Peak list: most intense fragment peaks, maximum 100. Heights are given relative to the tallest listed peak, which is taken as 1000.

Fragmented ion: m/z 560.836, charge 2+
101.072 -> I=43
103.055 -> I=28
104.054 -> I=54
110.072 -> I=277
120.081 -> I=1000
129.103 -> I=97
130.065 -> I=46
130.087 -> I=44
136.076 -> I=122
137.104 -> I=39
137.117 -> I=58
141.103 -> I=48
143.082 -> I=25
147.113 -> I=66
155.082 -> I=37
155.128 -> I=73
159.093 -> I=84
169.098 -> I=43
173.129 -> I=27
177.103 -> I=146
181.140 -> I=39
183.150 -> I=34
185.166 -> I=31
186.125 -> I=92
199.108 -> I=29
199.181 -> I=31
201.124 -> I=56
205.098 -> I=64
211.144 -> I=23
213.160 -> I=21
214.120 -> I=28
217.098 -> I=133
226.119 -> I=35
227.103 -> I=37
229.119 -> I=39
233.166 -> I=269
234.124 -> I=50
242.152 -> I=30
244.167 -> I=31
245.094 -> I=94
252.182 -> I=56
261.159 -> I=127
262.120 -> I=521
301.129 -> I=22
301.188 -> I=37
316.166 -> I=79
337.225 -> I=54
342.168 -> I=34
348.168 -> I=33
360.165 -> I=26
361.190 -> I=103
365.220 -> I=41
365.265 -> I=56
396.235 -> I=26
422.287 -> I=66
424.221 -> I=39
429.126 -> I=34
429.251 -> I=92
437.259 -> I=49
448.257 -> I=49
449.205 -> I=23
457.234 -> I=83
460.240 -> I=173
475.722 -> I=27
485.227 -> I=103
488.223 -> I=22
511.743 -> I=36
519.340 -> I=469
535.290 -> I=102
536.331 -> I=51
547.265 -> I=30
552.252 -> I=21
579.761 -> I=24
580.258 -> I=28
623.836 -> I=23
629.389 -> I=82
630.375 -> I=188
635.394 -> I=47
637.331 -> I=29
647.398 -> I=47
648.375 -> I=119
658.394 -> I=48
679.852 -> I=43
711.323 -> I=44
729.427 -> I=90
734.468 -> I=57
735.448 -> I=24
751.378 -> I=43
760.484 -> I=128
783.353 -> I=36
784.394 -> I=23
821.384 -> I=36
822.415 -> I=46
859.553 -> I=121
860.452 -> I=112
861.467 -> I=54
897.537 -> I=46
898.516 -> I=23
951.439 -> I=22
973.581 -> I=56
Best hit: FNVIQPGPIK[Label:13C(6)15N(2)] (0.99)
Calculated mass: 1119.6532 Da
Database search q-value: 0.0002
Protein match: 2,4-dienoyl-CoA reductase [(3E)-enoyl-CoA-producing], mitochondrial (DECR1, Q16698)
Residues: 235-244
Measured neutral mass: 1119.657 Da
Residues the ladder does not order: F1-N2, P8-I9
Fragment annotation:
101.072 immonium Q
120.081 immonium F
137.117 y1-H2O
155.128 y1
234.124 a2
245.094 b2-NH3
262.120 b2
361.190 b3
365.220 internal-PGPI
365.265 y3
422.287 y4
519.340 y5
630.375 y6-NH3
647.398 y6
760.484 y7
859.553 y8

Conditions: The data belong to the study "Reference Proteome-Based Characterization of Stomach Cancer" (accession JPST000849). Source species: Homo sapiens. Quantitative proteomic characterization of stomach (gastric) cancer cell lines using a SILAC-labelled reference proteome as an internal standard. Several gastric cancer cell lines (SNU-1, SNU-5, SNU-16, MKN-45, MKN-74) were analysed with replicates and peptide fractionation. The sample: strain: SNU-16; material: cells; health: stomach cancer; fraction: fraction 6. Digestion: trypsin. Spectra were recorded on Q Exactive using HCD fragmentation.